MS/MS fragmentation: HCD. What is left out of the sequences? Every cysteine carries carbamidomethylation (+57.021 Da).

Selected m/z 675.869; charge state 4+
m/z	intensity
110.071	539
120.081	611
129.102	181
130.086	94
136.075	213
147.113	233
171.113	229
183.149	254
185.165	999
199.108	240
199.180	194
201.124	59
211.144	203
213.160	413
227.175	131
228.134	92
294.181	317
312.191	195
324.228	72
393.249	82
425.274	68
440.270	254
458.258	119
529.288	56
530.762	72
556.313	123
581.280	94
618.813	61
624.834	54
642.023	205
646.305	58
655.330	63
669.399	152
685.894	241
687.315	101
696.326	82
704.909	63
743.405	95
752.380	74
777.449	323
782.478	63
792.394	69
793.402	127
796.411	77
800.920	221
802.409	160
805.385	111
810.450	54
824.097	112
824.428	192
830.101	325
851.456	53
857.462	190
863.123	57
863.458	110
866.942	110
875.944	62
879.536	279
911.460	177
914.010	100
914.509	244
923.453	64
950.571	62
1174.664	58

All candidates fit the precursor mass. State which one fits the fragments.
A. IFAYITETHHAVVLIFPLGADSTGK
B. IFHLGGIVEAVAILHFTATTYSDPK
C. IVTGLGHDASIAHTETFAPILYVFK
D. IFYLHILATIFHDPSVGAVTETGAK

IVTGLGHDASIAHTETFAPILYVFK, listed as C. Matched ions (b and y): 2 for A, 2 for B, 16 for C and 2 for D.

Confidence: confident
Matched peaks: 110.071 [imm H], 120.081 [imm F], 129.102 [y1-H2O], 130.086 [y1-NH3], 136.075 [imm Y], 147.113 [y1], 171.113 [int. GL], 183.149 [int. PI-CO], 185.165 [a2], 199.180 [int. IL-CO], 201.124 [int. VT], 211.144 [int. PI], 213.160 [b2], 227.175 [int. IL], 228.134 [int. GLG], 294.181 [y2], 324.228 [int. PIL], 393.249 [y3], 440.270 [y7²⁺], 556.313 [y4], 669.399 [y5], 782.478 [y6], 793.402 [b16-H2O²⁺], 796.411 [y22³⁺], 802.409 [b16²⁺], 830.101 [y23³⁺], 863.123 [y24³⁺], 863.458 [y24³⁺ M+1], 866.942 [b17-H2O²⁺], 875.944 [b17²⁺], 879.536 [y7], 911.460 [b18²⁺], 950.571 [y8]